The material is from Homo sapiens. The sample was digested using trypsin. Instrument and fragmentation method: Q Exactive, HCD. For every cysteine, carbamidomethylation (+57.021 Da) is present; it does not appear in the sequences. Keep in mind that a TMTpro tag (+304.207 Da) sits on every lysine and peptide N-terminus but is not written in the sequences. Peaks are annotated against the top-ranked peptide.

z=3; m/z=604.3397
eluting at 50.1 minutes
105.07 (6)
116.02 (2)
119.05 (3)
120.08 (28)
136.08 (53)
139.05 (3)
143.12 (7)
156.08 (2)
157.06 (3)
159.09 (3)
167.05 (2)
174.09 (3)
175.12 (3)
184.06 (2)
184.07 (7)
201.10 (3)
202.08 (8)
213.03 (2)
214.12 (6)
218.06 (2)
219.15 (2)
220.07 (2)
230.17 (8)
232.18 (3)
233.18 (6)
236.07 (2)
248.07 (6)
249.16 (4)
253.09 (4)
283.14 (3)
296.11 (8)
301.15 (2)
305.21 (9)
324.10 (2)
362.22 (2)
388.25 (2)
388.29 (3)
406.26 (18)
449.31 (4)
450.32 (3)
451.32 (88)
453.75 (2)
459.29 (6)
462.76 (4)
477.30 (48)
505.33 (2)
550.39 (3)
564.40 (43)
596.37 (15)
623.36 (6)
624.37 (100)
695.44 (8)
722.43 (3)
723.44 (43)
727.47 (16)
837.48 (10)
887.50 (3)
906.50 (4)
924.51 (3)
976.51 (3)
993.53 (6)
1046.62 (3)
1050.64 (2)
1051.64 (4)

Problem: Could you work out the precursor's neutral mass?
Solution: The neutral mass is 1809.997 Da, from (m/z − 1.00728) × 3.

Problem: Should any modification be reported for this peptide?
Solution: No, there is none to report.

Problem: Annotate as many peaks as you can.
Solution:
m/z 451.32: y1
m/z 564.40: y2
m/z 727.47: y3
m/z 887.50: y4
m/z 406.26: b1
m/z 477.30: b2
m/z 624.37: b3
m/z 723.44: b4
m/z 837.48: b5
m/z 924.51: b6
m/z 459.29: b2-H2O
m/z 906.50: b6-H2O
m/z 449.31: a2
m/z 596.37: a3
m/z 695.44: a4
m/z 174.09: internal-NS-CO
m/z 184.07: internal-NS-H2O
m/z 202.08: internal-NS
m/z 214.12: internal-VN
m/z 220.07: internal-SC-CO
m/z 248.07: internal-SC
m/z 283.14: internal-VNS-H2O
m/z 296.11: internal-CY-CO
m/z 301.15: internal-VNS
m/z 324.10: internal-CY
m/z 120.08: imm. F
m/z 136.08: imm. Y
m/z 305.21: cleaved tag

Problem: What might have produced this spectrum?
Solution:
1) TAFVNSCYIK, probability 99%

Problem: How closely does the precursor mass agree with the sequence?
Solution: The theoretical value, m/z 604.3388, yields a relative error of +1.6 ppm.

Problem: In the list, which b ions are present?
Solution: b1, b2, b3, b4, b5 and b6.

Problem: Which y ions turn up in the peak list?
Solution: y1, y2, y3 and y4.

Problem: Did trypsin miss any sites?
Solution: No, none.